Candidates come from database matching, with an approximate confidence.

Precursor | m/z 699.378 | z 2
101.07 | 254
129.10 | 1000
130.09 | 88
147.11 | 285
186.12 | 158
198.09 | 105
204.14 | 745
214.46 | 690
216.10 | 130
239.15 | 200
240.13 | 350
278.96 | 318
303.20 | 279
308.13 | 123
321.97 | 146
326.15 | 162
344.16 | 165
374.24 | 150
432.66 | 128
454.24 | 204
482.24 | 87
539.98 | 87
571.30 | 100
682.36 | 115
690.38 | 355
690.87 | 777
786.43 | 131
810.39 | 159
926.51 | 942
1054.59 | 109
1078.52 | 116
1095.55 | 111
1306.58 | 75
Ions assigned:
y1 +K	147.11
y2 +G	204.14
y3 +V	303.20
y4 +A	374.24
y9	926.51
y10 +K	1054.59
b2 +QS	216.10
b3 +Q	344.16
b10	1095.55
y1-H2O	129.10
y1-NH3	130.09
y2-H2O	186.12
b2-H2O	198.09
b3-H2O	326.15
b4-H2O	454.24
b10-NH3	1078.52
a1	101.07
precursor-H2O++	690.38
precursor-NH3++	690.87
internal PQQQ	482.24
Top candidate: QSQKPQQQAAVGK (firm)
Mods: none
Chemical formula: C58H100N20O20
Matched intensity: 70%
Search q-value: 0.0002
Species: Mus musculus
Measured neutral mass: 1396.741 Da

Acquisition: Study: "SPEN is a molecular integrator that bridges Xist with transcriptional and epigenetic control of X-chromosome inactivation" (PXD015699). The sample was sourced from Mus musculus. Experimental condition: material: nuclear extract; extract: GFP-trap immunoprecipitate. The peptides result from digestion with trypsin. Instrument used: Q Exactive HF-X. Fragmentation used: HCD.